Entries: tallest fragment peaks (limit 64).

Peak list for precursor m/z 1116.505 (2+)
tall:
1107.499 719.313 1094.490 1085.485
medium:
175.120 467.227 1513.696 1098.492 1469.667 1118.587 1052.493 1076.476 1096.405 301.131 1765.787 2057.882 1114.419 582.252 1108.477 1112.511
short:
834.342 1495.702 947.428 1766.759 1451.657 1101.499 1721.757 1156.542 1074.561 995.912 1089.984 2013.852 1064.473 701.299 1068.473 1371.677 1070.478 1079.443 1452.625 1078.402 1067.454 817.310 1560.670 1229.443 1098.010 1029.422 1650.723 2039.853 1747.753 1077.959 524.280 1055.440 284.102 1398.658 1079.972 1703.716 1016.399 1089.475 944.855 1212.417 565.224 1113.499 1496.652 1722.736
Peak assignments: 175.120: y1 +R; 467.227: y3 +YE; 582.252: y4 +D; 719.313: y5 +H; 834.342: y6 +D; 947.428: y7 +I; 1114.419: y8 +E[Cation:Ca]; 1229.443: y9 +D; 995.912: y16^2+; 1118.587: b10; 1398.658: b12 +E[Cation:Ca]I; 1513.696: b13 +D; 1765.787: b15 +HD; 2057.882: b17 +YE; 565.224: y4-NH3; 701.299: y5-H2O; 817.310: y6-NH3; 1096.405: y8-H2O; 1212.417: y9-NH3; 1496.652: b13-NH3; 1747.753: b15-H2O; 2039.853: b17-H2O; 1107.499: prec-H2O^2+
Peptide call: KLGFTQSQIDEIDHDYER, carrying a calcium ion in place of two protons (+37.947 Da) at an undetermined site, probability 90%
Organism: Homo sapiens

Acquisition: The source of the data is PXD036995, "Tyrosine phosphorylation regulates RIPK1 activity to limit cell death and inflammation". The sample under study is from Homo sapiens. Sample conditions: strain: HEK293T; material: cells; genotype: overexpression of Flag-tagged human RIPK1; treatment: anti-Flag pull-down of Flag-RIPK1; extract: anti-Flag immunoprecipitate, in-gel tryptic digest. Proteolysis: trypsin. Fragmentation was carried out by HCD, with Orbitrap Fusion as the instrument.